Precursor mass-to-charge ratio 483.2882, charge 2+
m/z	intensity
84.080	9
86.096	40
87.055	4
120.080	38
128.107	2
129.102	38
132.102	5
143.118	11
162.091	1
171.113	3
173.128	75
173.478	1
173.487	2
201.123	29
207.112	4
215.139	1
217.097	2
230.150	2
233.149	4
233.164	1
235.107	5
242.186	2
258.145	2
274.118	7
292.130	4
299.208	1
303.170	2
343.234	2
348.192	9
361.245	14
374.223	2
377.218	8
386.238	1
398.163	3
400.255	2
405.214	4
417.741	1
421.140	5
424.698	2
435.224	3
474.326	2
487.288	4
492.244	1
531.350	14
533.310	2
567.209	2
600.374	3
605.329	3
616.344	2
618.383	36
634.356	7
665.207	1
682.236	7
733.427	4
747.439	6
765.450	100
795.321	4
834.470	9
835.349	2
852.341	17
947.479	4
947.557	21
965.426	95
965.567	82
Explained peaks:
* 84.080 = Imm-K-NH3
* 86.096 = Imm-L/I
* 120.080 = Imm-F
* 132.102 = y1+
* 207.112 = a2+
* 215.139 = y2-H2O+
* 217.097 = b2-H2O+
* 233.149 = y2+
* 235.107 = b2+
* 258.145 = internal LSG
* 299.208 = internal GIK
* 343.234 = y3-H2O+
* 348.192 = b3+
* 361.245 = y3+
* 386.238 = internal SGIK
* 400.255 = internal GIKT
* 405.214 = internal FLSG
* 417.741 = b8++
* 435.224 = b4+
* 474.326 = y4+
* 492.244 = b5+
* 531.350 = y5+
* 600.374 = y6-H2O+
* 605.329 = b6+
* 618.383 = y6+
* 733.427 = b7+
* 834.470 = b8+
* 965.567 = prec+
Leading candidate: SFLSGIKTI [99%]
Modified residues: none | Error: +2.6 ppm | Share of listed intensity explained: 39% | Bond coverage: 7 of 8 | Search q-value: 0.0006 | Source protein: Unconventional myosin-XVIIIb (MYO18B, Q8IUG5) | Residues: 2483-2491 | Measured neutral mass: 964.562 Da

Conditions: The material is from Homo sapiens. Conditions of this sample: run type: fraction series; strain: SK-N-MC expressing HLA-A*02:01; material: cells; health: Ewing sarcoma; treatment: untreated; extract: HLA class I peptides (bb7.2 immunoprecipitation); fraction: 10. Undigested sample; no protease applied. The mass spectrometer used for acquisition was Orbitrap Fusion.